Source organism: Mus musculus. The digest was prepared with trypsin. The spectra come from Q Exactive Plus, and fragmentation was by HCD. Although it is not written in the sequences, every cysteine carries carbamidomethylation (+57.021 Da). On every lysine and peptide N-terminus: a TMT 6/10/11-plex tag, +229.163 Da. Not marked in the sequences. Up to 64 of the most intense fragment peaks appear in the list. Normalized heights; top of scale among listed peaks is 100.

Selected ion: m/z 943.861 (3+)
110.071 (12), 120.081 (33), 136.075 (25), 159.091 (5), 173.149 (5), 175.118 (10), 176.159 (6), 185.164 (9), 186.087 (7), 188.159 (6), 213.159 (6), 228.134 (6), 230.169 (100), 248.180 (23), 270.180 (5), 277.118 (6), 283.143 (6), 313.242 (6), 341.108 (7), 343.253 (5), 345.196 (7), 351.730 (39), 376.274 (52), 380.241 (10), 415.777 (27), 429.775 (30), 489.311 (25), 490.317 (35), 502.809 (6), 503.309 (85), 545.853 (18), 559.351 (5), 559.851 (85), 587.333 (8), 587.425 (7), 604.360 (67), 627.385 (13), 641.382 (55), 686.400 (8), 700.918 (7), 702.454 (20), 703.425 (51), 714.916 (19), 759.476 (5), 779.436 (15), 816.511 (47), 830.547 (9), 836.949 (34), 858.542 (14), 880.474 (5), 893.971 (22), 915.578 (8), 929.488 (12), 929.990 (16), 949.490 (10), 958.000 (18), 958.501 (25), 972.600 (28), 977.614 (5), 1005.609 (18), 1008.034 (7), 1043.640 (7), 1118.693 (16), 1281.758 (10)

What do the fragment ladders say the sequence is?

With m/z 943.861 and charge 3+, the precursor has a neutral mass of 2828.561 Da.

y-ion ladder, read starting at the C-terminus, from H2O plus a proton (19.018):
y1 376.274: +357.256 = K(+229.16)
y2 490.317: +114.043 = N
y3 604.360: +114.043 = N
y4 703.425: +99.065 = V
y5 816.511: +113.086 = L/I
y6 915.578: +99.067 = V
y7 972.600: +57.022 = G
y8 1043.640: +71.040 = A
Subtracting the last y ion from MH+: 1785.93 = a gap that this step does not resolve

b series, read from the N-terminus, beginning at a proton (1.007):
b1 587.425: +586.418 = K(+229.16) with the terminal +229.16
b2 702.454: +115.029 = D
b3 759.476: +57.022 = G
b4 858.542: +99.066 = V
b5 1005.609: +147.067 = F
b6 1118.693: +113.084 = L/I
b7 1281.758: +163.065 = Y

Across the two ladders, b 1281.758 to the complement of y 1043.640: 505.18 = a gap that this step does not resolve

What the steps support is KDGVFLY[gap 505.18]AGVLVNNK; they leave the rest open. Read L as L or I.

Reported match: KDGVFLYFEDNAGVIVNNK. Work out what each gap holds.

FEDN weighs 505.181, for the gap of 505.18.
Total: 2828.568 Da calculated, 2828.561 Da from the precursor.

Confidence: almost certain
What each peak is:
- y(1) +K, 376.274
- y(2) +N, 490.317
- y(3) +N, 604.360
- y(4) +V, 703.425
- y(5) +I, 816.511
- y(6) +V, 915.578
- y(7) +G, 972.600
- y(8) +A, 1043.640
- b(1) +K, 587.425
- b(2) +D, 702.454
- b(2)^2, 351.730
- b(3) +G, 759.476
- b(3)^2, 380.241
- b(4) +V, 858.542
- b(4)^2, 429.775
- b(5) +F, 1005.609
- b(5)^2, 503.309
- b(6) +L, 1118.693
- b(6)^2, 559.851
- b(7) +Y, 1281.758
- b(7)^2, 641.382
- b(8)^2 +F, 714.916
- b(9)^2 +E, 779.436
- b(10)^2 +D, 836.949
- b(11)^2 +N, 893.971
- b(12)^2 +A, 929.488
- b(13)^2 +G, 958.000
- y(3)-NH3, 587.333
- y(4)-NH3, 686.400
- b(13)-NH3^2, 949.490
- a(4), 830.547
- a(5), 977.614
- int. VI-CO, 185.164
- int. NA, 186.087
- int. VI, 213.159
- int. AGV, 228.134
- int. GVI, 270.180
- int. FE, 277.118
- Imm-F, 120.081
- Imm-Y, 136.075
- cleaved tag, 230.169
- b(12)^2 13C, 929.990
- b(13)^2 13C, 958.501